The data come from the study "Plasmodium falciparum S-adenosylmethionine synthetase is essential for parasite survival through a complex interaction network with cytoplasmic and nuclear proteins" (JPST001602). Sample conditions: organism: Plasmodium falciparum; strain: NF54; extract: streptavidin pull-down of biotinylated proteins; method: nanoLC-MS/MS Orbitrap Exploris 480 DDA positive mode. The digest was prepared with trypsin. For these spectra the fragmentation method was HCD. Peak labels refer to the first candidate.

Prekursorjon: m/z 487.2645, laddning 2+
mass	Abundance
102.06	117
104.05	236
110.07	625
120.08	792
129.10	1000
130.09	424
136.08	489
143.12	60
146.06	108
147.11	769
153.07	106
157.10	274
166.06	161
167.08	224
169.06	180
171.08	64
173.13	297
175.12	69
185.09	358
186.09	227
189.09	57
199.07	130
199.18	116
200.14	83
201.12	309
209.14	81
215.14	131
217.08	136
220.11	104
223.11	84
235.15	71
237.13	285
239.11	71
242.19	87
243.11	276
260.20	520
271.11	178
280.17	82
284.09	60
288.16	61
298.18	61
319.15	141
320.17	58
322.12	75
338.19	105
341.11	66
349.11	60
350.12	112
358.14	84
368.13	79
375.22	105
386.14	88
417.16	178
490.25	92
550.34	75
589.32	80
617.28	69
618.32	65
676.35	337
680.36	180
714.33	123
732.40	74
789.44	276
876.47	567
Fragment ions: 147.11 = y1; 260.20 = y2; 375.22 = y3; 490.25 = y4; 589.32 = y5; 676.35 = y6; 789.44 = y7; 876.47 = y8; 185.09 = b2; 298.18 = b3; 714.33 = b7; 129.10 = y1-H2O; 130.09 = y1-NH3; 242.19 = y2-H2O; 167.08 = b2-H2O; 280.17 = b3-H2O; 157.10 = a2; 288.16 = int(SLS)
Peptide call: PSLSVDDIK (confident, 99%)
PTMs: none | Formula: C42H72N10O16 | Precursor mass error: +1.7 ppm | Matched intensity: 43% | Cleavages seen: 8 of 8 | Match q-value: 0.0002 | Measured neutral mass: 972.514 Da